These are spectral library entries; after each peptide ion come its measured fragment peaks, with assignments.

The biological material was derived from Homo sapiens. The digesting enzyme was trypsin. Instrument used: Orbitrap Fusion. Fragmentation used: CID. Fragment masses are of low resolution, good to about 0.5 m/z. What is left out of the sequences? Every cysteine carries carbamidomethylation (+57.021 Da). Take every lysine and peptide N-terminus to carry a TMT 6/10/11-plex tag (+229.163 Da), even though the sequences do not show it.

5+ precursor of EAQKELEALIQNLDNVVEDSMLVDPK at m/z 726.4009
237.1 6 y2++
376.3 6 y1
472.4 5
473.4 71 y2
474.3 13 y2 isotope
528.8 12
579.9 5
588.4 48 y3
589.4 12 y3 isotope
609.5 10
643.7 7
647.3 64
648.0 11
671.0 6
675.5 11
678.6 5
679.5 15 b8++
680.5 7
681.6 13 y10++
682.5 7
687.5 23 y4
698.8 5
699.5 7
703.2 6
708.3 13
709.2 12
717.4 8
732.3 8
736.2 47 b9++
736.9 13
747.7 6
750.2 6
756.7 90
757.4 14
761.2 100
778.2 5
789.9 26
790.5 13
791.6 6
792.7 26 b10++
793.6 12
800.5 9 y5
846.5 7
856.8 12 b11++
857.6 8
869.5 6
870.5 11
871.4 8
888.3 10
894.1 15
894.8 12
900.1 22
901.0 6
913.6 10 b12++ or y6-H2O
937.6 32
938.4 20
970.7 6
975.7 8
981.5 33
1014.4 9
1027.7 7
1102.5 13
1134.4 8 b16++
1135.4 6
P(correct): 99%

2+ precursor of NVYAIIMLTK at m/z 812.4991
344.3 38 b1
376.3 52 y1
443.3 61 b2
493.3 62
562.4 35
590.3 46 y3
606.4 76 b3
677.4 58 b4
686.4 39
698.6 32
721.5 66 y4
740.5 58
747.5 42
781.5 32
785.6 42
790.5 76 b5
791.7 60
796.5 32
800.5 90
834.6 64 y5
835.6 39 y5 isotope
838.3 44
841.6 37
849.4 68
857.8 54
859.2 59
863.1 57
868.2 32
871.3 72
872.8 57
875.6 55
879.7 41
882.8 36
887.6 38
892.6 85
901.6 32
903.5 84
904.8 33
906.4 76
916.7 39
918.3 37
925.1 61
928.3 40
929.0 41
930.0 38
937.6 100
946.4 49
947.8 55 y6
953.2 43
954.1 41
960.3 32
963.6 39
970.5 34
986.7 40
1002.9 40
1012.7 32
1018.8 98 y7
1022.1 55
1024.2 37
1034.6 61 b7
1097.1 47
1181.8 81 y8
1182.9 46 y8 isotope
1281.1 42
P(correct): 99%